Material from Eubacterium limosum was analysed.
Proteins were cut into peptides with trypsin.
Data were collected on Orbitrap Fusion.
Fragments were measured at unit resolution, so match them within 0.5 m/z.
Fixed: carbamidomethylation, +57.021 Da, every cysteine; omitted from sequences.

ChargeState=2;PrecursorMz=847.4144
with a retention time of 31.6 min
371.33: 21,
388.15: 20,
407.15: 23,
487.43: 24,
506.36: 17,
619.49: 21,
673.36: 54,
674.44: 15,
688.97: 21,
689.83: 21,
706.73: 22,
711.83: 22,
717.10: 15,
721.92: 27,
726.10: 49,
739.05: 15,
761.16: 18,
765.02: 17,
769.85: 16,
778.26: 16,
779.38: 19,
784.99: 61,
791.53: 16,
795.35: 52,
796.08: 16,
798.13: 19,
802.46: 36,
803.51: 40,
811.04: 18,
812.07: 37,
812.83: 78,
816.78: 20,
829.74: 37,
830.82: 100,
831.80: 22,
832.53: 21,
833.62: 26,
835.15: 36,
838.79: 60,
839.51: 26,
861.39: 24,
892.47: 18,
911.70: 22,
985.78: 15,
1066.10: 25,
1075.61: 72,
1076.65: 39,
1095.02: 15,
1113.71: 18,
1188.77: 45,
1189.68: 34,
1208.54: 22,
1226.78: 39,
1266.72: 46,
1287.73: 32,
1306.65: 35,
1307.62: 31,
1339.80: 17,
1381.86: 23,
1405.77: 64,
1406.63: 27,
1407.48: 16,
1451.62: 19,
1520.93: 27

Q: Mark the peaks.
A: y3 +VNR (388.15) | y4 +V (487.43) | y6 +GE (673.36) | y7 +E (802.46) | y9 +CI (1075.61) | y10 +L (1188.77) | y11 +V (1287.73) | y12²⁺ +Y (726.10) | b3 +NEY (407.15) | b4 +V (506.36) | b5 +L (619.49) | b6 +C (779.38) | b7 +I (892.47) | b11 (1306.65) | b12 +V (1405.77) | y3-NH3 (371.33) | y12-H2O²⁺ (717.10) | parent-H2O²⁺ (838.79) | y6 13C (674.44) | y9 13C (1076.65) | y10 13C (1189.68) | b11 13C (1307.62) | b12 13C (1406.63)

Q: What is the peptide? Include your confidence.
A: NEYVLCIEGEVVNR
Estimated confidence: 0.99

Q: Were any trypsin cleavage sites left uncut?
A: None.

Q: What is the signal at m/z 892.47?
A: m/z 892.47 is assigned as b7, that is, the first 7 residues (NEYVLCI), charge 1+.

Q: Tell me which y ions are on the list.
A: y3, y4, y6, y7, y9, y10, y11 and y12.